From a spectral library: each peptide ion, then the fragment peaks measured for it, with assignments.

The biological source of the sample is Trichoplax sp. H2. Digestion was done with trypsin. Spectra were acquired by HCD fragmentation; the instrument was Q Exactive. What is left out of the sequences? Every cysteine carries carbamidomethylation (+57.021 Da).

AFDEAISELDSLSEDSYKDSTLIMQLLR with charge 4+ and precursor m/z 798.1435
219.11 12 b2
229.12 5 int(LD)
245.08 23 int(DE)
260.10 5 int(MQ)
263.10 9 int(FD)
288.20 22 y2
298.14 5
312.15 5
316.11 40 int(DEA)
330.70 11 y5(2+)
334.14 19 b3
373.19 6 int(IMQ)
387.15 6
387.24 4 y6(2+)
401.20 4 int(EAIS)
401.29 22 y3
429.19 6 int(DEAI)
445.19 9 int(SELD)
463.18 13 b4
500.24 6
506.22 5 a5
512.32 6 y4-17
514.21 5
516.21 5 b5-18
529.34 48 y4
534.22 28 b5
602.28 5
619.31 5 a6
629.30 3
647.30 20 b6
660.38 100 y5
661.26 4
716.32 3 b7-18
732.28 5
773.47 50 y6
784.43 5 y13(2+)
784.93 6 y13(2+) 13C
807.88 6
808.39 9
825.33 5
833.46 9
841.94 7 y14(2+)
845.38 5
863.37 9 b8
864.40 6
864.92 5
886.55 13 y7
906.46 7 y15(2+)
932.49 6
949.98 33 y16(2+)
987.61 3
1003.58 5
1006.52 6 y17(2+)
1050.03 10 y18(2+)
1074.63 7 y9
1098.53 5
1107.54 13 y19(2+)
1108.52 6
1160.50 4 b11-18
1164.09 6 y20(2+)
1178.52 5 b11
1189.66 14 y10
1272.14 9
1272.62 12
Certainty: almost certain, 99%